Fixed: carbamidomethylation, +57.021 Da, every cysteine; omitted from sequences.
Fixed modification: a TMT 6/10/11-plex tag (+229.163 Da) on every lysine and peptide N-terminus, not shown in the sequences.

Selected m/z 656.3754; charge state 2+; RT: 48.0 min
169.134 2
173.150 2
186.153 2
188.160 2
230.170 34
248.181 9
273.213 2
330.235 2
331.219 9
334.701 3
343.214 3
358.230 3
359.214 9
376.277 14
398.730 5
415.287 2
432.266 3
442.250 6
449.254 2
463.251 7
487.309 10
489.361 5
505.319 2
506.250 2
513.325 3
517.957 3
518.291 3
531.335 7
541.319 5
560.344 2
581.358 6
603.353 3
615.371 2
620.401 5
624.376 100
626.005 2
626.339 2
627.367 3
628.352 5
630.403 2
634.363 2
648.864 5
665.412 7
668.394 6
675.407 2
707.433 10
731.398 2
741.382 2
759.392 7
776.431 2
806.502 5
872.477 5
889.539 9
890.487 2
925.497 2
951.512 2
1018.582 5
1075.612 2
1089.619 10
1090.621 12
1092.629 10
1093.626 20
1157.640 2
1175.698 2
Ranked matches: {"EM[Oxidation]VSMLK": 0.90}
PTMs: oxidation on M2 | Chemical formula: C51[13C]8H104N10[15N]2O16S2 | Calculated mass: 1310.7344 Da | Precursor mass error: +1.4 ppm | Matched intensity: 54% | Cleavages seen: 6 of 6 | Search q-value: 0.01 | Neutral mass: 1310.736 Da
Peak labels: 230.170: tag ion; 331.219: a1+; 359.214: b1+; 376.277: y1+; 442.250: b2-CH4SO+; 489.361: y2+; 506.250: b2+; 541.319: b3-CH4SO+; 620.401: y3+; 624.376: precursor-CH4SO++; 628.352: b4-CH4SO+; 707.433: y4+; 759.392: b5-CH4SO+; 806.502: y5+; 872.477: b6-CH4SO+; 889.539: y6-CH4SO+
Apparently also in the isolation window: TTVHQEPDGKPASSPVILASQPIQKEEK [z=6] - 432.266: b2+; 505.319: y2+; 531.335: b3+; 634.363: y3+; 668.394: b4+; 925.497: b6+

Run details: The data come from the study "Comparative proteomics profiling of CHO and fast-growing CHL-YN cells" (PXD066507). Sample origin: Cricetulus griseus. Experimental condition: tmt channels: CHO-K1-IgG cells, CHL-YN-IgG cells, lung tissue (triplicates); fraction: 12. The protease used was trypsin. Acquisition: HCD on Orbitrap Fusion Lumos.